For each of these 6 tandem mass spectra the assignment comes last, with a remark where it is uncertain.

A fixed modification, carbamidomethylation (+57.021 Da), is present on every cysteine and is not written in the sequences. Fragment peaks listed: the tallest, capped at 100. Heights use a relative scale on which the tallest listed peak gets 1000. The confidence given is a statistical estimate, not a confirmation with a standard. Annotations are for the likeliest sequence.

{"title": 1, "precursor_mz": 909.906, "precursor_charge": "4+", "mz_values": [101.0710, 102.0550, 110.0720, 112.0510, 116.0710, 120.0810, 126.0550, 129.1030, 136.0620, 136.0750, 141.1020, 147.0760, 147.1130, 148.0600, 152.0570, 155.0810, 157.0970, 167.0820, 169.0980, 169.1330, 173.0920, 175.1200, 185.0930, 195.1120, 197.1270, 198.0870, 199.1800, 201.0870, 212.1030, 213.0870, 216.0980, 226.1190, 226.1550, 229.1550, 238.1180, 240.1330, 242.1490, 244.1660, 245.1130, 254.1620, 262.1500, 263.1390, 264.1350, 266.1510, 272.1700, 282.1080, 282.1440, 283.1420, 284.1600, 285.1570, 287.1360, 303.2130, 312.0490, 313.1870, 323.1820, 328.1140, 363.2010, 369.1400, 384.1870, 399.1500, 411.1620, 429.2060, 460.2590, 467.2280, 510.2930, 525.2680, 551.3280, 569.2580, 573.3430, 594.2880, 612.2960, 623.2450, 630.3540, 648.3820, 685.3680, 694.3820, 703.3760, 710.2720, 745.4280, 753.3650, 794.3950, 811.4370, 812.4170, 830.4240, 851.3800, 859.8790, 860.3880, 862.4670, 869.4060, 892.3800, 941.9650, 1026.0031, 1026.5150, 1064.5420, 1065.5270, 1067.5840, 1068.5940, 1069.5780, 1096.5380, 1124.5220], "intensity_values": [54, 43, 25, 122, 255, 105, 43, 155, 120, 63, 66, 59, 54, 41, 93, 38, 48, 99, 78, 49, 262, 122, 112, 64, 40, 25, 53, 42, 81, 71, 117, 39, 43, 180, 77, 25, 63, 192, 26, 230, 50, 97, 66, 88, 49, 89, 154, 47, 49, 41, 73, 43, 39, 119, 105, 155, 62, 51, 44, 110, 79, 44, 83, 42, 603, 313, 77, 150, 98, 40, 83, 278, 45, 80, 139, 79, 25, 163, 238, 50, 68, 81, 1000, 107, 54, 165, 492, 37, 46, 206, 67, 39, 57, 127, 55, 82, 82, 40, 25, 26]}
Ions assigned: 175.1200 [y1], 303.2130 [y2], 703.3760 [y6], 1064.5420 [y9], 941.9650 [y17++], 1026.0031 [y19++], 216.0980 [b2], 287.1360 [b3], 429.2060 [b5], 685.3680 [y6-H2O], 198.0870 [b2-H2O], 569.2580 [b7-H2O], 101.0710 [Q immonium], 102.0550 [E immonium], 136.0750 [Y immonium]
Candidates: {"SQAAAASGASS(ph)PAPNAS(ph)PAPASSAYNKPYTGDVEKR": "40%", "SQAAAAS(ph)GASSPAPNAS(ph)PAPASSAYNKPYTGDVEKR": "15%", "SQAAAASGAS(ph)SPAPNAS(ph)PAPASSAYNKPYTGDVEKR": "10%", "SQAAAAS(ph)GASS(ph)PAPNASPAPASSAYNKPYTGDVEKR": "10%", "none of these": "25%"}

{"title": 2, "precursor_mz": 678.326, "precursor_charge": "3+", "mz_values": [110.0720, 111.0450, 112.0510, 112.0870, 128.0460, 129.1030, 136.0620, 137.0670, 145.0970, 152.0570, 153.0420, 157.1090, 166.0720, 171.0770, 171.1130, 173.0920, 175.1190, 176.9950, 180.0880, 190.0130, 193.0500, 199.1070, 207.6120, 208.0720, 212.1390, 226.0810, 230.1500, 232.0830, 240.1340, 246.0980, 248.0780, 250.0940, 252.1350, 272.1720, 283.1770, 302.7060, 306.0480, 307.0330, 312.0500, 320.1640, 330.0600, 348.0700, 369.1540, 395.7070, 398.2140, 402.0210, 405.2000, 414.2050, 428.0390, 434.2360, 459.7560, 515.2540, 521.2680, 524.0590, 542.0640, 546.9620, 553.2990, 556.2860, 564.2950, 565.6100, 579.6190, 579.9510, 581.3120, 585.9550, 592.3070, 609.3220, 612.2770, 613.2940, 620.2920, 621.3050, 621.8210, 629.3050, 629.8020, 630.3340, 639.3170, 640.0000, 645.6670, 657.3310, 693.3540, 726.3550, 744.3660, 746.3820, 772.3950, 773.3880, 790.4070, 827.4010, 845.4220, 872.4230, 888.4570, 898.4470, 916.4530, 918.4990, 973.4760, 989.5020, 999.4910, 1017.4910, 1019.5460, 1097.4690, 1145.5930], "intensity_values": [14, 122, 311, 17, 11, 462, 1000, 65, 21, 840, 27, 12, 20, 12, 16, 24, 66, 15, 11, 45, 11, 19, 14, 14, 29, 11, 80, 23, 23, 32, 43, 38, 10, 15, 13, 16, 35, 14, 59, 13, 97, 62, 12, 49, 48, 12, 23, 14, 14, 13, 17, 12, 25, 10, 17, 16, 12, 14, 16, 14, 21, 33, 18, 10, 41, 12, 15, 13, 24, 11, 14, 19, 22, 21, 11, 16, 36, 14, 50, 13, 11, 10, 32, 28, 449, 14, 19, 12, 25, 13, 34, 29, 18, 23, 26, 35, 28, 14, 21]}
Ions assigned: 175.1190 [y1], 434.2360 [y4], 521.2680 [y5], 592.3070 [y6], 693.3540 [y7], 790.4070 [y8], 395.7070 [y8++], 918.4990 [y9], 459.7560 [y9++], 1019.5460 [y10], 157.1090 [y1-H2O], 252.1350 [y5-H2O++], 772.3950 [y8-H2O], 398.2140 [b4-H3PO4], 556.2860 [b6-H3PO4], 657.3310 [b7-H3PO4], 369.1540 [b7-H2O++], 744.3660 [b8-H3PO4], 916.4530 [b10-H3PO4], 1017.4910 [b11-H3PO4], 1097.4690 [b11-H2O], 1145.5930 [b12-H3PO4], 621.8210 [b13-H3PO4++], 645.6670 [prec-H3PO4+++], 112.0870 [R-NH3 immonium]
Candidates: {"RS(ph)ATGTTSTATKPTASSATR": "25%", "RSATGTTS(ph)TATKPTASSATR": "20%", "RSAT(ph)GTTSTATKPTASSATR": "15%", "RSATGT(ph)TSTATKPTASSATR": "15%", "none of these": "25%"}

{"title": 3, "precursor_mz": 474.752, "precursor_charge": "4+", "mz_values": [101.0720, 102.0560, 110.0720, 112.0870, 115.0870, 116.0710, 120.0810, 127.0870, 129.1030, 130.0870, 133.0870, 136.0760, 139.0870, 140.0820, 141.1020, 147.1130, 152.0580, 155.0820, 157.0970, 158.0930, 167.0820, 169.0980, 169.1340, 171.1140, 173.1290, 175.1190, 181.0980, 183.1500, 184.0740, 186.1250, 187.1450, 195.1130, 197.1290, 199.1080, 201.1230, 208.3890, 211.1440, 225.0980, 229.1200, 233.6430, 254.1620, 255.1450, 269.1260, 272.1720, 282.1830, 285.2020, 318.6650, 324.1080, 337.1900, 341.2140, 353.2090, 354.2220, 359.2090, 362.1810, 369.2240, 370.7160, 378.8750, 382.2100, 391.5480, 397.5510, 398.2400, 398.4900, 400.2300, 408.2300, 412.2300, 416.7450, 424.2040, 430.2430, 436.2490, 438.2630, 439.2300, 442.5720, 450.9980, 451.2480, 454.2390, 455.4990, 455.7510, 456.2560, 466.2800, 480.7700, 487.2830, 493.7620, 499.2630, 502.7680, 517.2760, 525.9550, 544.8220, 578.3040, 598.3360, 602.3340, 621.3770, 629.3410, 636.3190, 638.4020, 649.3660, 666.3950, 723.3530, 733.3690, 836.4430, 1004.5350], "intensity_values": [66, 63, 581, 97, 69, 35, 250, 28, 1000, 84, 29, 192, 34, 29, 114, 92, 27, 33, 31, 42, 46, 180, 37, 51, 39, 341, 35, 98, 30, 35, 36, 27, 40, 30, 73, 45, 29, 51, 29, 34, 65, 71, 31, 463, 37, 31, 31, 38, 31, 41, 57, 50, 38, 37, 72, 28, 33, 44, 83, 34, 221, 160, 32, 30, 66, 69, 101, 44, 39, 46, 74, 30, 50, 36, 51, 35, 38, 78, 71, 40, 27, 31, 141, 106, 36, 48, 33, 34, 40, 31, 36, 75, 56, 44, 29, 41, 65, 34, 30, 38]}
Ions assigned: 175.1190 [y1], 272.1720 [y2], 359.2090 [y3], 430.2430 [y4], 186.1250 [b2], 456.2560 [b5], 666.3950 [b7], 158.0930 [y1-NH3], 254.1620 [y2-H2O], 255.1450 [y2-NH3], 412.2300 [y4-H2O], 499.2630 [y5-H3PO4], 636.3190 [y6-H3PO4], 318.6650 [y6-H3PO4++], 723.3530 [y7-H3PO4], 362.1810 [y7-H3PO4++], 836.4430 [y8-H3PO4], 454.2390 [y9-H3PO4++], 1004.5350 [y10-H3PO4], 502.7680 [y10-H3PO4++], 169.0980 [b2-NH3], 382.2100 [b4-NH3], 439.2300 [b5-NH3], 649.3660 [b7-NH3], 638.4020 [a7], 269.1260 [int NGP], 282.1830 [int PAL], 110.0720 [H immonium], 112.0870 [R-NH3 immonium]
Candidates: {"KGVNGPIKPALSHS(ph)ASPR": "60%", "KGVNGPIKPALSHSAS(ph)PR": "35%"}
Protein's organism: Neurospora crassa

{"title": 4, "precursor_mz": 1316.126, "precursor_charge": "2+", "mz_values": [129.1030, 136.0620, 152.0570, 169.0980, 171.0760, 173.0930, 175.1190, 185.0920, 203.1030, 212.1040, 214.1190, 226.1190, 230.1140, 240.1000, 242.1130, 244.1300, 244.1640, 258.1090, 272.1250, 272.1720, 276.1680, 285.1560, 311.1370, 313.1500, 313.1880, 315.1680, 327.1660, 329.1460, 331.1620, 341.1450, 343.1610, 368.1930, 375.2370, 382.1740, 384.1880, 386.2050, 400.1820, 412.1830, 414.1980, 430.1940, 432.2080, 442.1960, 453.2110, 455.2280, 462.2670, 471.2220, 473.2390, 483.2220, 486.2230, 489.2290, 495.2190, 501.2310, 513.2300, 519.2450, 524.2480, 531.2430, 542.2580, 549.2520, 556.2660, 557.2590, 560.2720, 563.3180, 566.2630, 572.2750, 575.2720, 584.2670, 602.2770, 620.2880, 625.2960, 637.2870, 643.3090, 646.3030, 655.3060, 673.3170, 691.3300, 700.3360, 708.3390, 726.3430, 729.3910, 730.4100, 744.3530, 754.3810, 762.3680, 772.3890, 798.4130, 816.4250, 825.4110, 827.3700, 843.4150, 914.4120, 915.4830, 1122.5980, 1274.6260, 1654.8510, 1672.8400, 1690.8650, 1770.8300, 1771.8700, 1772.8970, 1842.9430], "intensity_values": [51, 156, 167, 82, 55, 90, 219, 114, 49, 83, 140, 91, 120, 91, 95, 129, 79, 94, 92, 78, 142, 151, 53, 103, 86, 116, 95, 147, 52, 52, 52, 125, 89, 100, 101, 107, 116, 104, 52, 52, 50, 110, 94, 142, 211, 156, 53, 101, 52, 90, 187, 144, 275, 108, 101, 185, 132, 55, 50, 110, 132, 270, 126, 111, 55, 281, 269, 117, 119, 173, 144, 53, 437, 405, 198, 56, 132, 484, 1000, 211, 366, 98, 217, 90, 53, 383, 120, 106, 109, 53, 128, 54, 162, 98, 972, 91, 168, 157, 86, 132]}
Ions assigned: 175.1190 [y1], 276.1680 [y2], 375.2370 [y3], 462.2670 [y4], 563.3180 [y5], 827.3700 [y7], 914.4120 [y8], 1770.8300 [y16], 203.1030 [b2], 549.2520 [b6], 620.2880 [b7], 691.3300 [b8], 762.3680 [b9], 729.3910 [y7-H3PO4], 816.4250 [y8-H3PO4], 915.4830 [y9-H3PO4], 1274.6260 [y12-H3PO4], 1672.8400 [y16-H3PO4], 1842.9430 [y18-H3PO4], 185.0920 [b2-H2O], 272.1250 [b3-H2O], 531.2430 [b6-H2O], 602.2770 [b7-H2O], 673.3170 [b8-H2O], 744.3530 [b9-H2O], 843.4150 [b10-H2O], 173.0930 [int TA], 214.1190 [int AAA], 226.1190 [int TAA-H2O], 244.1300 [int TAA], 285.1560 [int AAAA], 313.1880 [int AAAV], 315.1680 [int TAAA], 331.1620 [int STAA]
Candidates: {"TTSSTAAAAVPSTITEEVSPS(ph)TSVTR": "95%"}
Mods: phosphorylation on S21
Protein's organism: Neurospora crassa

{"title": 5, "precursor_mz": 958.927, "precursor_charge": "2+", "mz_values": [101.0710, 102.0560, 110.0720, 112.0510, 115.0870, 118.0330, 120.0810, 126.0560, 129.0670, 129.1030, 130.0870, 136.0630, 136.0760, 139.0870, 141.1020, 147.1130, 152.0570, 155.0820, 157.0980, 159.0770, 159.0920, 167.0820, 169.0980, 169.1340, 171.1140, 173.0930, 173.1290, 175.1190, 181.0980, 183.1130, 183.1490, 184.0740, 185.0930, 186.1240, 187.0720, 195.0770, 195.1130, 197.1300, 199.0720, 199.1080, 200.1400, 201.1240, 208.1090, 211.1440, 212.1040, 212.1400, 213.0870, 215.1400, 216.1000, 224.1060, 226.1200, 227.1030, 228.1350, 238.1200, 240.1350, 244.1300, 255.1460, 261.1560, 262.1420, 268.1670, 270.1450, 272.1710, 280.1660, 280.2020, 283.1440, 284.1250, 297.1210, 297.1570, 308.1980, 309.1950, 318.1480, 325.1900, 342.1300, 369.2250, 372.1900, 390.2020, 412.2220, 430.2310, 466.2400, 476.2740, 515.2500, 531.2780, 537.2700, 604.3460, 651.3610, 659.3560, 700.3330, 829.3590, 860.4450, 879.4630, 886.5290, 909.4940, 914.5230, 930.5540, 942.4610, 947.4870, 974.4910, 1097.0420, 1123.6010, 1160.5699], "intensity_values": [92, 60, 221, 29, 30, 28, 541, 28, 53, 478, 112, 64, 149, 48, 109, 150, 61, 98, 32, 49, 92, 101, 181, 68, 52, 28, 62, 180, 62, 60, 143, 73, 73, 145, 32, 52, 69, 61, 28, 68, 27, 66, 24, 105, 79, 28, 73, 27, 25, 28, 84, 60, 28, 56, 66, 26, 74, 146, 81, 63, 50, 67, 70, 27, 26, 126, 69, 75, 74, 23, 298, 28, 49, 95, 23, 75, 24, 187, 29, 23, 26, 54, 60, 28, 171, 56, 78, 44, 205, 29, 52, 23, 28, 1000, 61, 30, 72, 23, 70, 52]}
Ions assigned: 147.1130 [y1], 261.1560 [y3], 390.2020 [y4], 537.2700 [y5], 700.3330 [y6], 942.4610 [y8], 186.1240 [b2], 129.1030 [y1-H2O], 130.0870 [y1-NH3], 244.1300 [y3-NH3], 372.1900 [y4-H2O], 169.0980 [b2-NH3], 255.1460 [b3-H3PO4], 101.0710 [Q immonium], 102.0560 [E immonium], 120.0810 [F immonium], 136.0760 [Y immonium]
Candidates: {"GKS(ph)QTS(ph)LLIEYFEGGK": "50%", "GKSQT(ph)S(ph)LLIEYFEGGK": "30%", "GKS(ph)QT(ph)SLLIEYFEGGK": "20%"}
Protein's organism: Neurospora crassa

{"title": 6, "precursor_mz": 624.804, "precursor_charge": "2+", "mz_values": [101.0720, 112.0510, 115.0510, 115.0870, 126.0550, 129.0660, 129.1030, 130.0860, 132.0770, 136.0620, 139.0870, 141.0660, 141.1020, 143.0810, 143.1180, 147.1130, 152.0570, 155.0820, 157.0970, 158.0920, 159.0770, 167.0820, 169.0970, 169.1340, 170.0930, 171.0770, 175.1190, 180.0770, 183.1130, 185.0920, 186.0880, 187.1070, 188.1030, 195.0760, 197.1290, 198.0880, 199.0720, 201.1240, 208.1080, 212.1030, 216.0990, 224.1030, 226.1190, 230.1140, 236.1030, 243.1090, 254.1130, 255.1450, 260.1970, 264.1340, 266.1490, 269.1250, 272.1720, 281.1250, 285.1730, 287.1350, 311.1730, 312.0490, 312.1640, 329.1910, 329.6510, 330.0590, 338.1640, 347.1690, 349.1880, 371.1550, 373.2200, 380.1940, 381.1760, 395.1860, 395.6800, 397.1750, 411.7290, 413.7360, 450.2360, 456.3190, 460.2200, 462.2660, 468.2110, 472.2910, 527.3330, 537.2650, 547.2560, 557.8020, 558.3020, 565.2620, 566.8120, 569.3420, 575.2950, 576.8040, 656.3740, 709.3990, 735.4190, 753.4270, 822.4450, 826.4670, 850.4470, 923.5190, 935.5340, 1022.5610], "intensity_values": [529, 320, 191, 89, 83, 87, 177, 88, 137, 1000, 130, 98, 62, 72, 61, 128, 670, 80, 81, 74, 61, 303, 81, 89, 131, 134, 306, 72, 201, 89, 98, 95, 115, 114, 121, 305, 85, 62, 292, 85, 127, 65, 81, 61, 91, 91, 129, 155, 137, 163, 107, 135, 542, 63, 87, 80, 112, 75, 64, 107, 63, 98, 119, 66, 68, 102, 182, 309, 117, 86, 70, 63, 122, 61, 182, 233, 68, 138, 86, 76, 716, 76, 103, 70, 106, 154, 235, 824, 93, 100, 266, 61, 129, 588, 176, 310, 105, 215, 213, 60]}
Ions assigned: 175.1190 [y1], 272.1720 [y2], 373.2200 [y3], 472.2910 [y4], 569.3420 [y5], 285.1730 [y5++], 656.3740 [y6], 753.4270 [y7], 216.0990 [b2], 158.0920 [y1-NH3], 255.1450 [y2-NH3], 735.4190 [y7-H2O], 822.4450 [y8-H3PO4], 411.7290 [y8-H3PO4++], 935.5340 [y9-H3PO4], 1022.5610 [y10-H3PO4], 198.0880 [b2-H2O], 199.0720 [b2-NH3], 311.1730 [b3-H2O], 101.0720 [a1], 188.1030 [a2]
Candidates: {"QSLS(ph)PSPVTPR": "99%"}
Mods: phosphorylation on S4
Protein's organism: Neurospora crassa

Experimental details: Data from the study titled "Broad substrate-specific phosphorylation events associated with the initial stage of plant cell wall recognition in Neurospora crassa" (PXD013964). Sample species: Neurospora crassa. Proteolysis: trypsin. Instrument | Q Exactive.